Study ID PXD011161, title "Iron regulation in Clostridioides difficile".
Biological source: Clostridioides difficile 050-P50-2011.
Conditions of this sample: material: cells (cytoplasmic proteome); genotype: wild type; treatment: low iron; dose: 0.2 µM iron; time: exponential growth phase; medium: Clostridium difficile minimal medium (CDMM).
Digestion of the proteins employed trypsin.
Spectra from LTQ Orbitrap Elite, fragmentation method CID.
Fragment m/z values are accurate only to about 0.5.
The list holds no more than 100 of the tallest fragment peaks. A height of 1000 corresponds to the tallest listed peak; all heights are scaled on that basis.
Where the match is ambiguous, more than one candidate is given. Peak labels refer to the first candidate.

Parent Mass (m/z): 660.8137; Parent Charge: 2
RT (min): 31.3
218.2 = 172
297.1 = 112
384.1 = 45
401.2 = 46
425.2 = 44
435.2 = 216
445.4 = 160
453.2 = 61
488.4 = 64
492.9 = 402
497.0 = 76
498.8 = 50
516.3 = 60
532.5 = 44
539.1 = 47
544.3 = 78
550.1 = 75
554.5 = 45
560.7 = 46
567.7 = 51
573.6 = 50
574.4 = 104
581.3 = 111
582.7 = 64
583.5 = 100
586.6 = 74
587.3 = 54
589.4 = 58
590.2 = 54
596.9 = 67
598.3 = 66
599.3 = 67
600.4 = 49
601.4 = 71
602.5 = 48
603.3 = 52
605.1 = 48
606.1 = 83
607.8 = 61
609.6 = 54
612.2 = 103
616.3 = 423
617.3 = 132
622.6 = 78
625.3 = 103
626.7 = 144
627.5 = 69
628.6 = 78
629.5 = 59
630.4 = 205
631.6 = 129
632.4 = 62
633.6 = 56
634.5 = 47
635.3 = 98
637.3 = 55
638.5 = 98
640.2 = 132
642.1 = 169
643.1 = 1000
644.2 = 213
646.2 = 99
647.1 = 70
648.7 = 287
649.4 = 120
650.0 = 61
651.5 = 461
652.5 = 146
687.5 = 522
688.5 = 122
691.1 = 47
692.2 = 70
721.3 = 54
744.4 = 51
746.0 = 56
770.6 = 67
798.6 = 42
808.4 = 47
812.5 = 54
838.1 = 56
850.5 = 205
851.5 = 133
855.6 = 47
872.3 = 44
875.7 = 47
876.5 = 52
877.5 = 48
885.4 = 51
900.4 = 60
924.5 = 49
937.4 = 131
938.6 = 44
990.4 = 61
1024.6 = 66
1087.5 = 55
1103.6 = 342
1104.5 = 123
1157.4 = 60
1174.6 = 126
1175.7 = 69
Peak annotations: {"218.2": "y2 +AK", "445.4": "y4 +NI", "573.6": "y5 +Q", "630.4": "y6 +G", "687.5": "y7 +G", "850.5": "y8 +Y", "937.4": "y9 +S", "1024.6": "y10 +S", "297.1": "b3 +[Gln->pyro-Glu]-QGQ", "876.5": "b9", "990.4": "b10 +N", "1103.6": "b11 +I", "1174.6": "b12 +A", "453.2": "b5-H2O", "616.3": "b6-H2O", "651.5": "prec-H2O++", "688.5": "y7 isotope", "851.5": "y8 isotope", "938.6": "y9 isotope", "1104.5": "b11 isotope", "1175.7": "b12 isotope"}
Proposed sequence: [Gln->pyro-Glu]-QGQSSYGGQNIAK - 0.99
PTMs: cyclisation to pyroglutamate on the N-terminus; Elemental formula: C55H85N17O21; Share of listed intensity explained: 33%; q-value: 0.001; Order taken from the database: Q1-Q3